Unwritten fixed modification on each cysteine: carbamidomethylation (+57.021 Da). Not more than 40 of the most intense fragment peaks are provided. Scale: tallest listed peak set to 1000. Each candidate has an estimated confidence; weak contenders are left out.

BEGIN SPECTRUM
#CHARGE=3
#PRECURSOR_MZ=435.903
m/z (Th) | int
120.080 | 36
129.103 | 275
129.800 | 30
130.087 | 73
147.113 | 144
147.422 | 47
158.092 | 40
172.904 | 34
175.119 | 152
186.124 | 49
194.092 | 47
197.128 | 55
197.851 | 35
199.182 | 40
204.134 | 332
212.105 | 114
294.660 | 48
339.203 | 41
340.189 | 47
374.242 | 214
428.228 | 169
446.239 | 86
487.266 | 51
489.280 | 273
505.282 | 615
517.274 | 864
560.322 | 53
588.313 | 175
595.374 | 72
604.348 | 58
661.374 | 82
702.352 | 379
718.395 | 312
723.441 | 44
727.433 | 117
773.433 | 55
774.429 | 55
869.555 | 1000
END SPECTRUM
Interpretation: RTTSAAGGVMGLGK
Confidence: 0.99
Chemical formula: C53H96N18O18S
Calculated monoisotopic mass: 1304.6871 Da
Matched intensity: 66%
Bond coverage: 9 of 13
Species: Trichoplusia ni
Measured neutral mass: 1304.687 Da
Peak assignments: y1-H2O at 129.103 | y1-NH3 at 130.087 | y1 at 147.113 | y2-H2O at 186.124 | y2 at 204.134 | b6++ at 294.660 | y4 at 374.242 | b4-H2O at 428.228 | b4 at 446.239 | a5 at 489.280 | y5 at 505.282 | b5 at 517.274 | b6 at 588.313 | y6 at 604.348 | y7 at 661.374 | b8 at 702.352 | y8 at 718.395

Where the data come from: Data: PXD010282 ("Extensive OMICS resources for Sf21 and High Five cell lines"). Organisms in this study: Spodoptera frugiperda and Trichoplusia ni. The enzyme used for digestion was trypsin. Where isotope peaks gave a fragment's charge, it was converted to its singly charged m/z.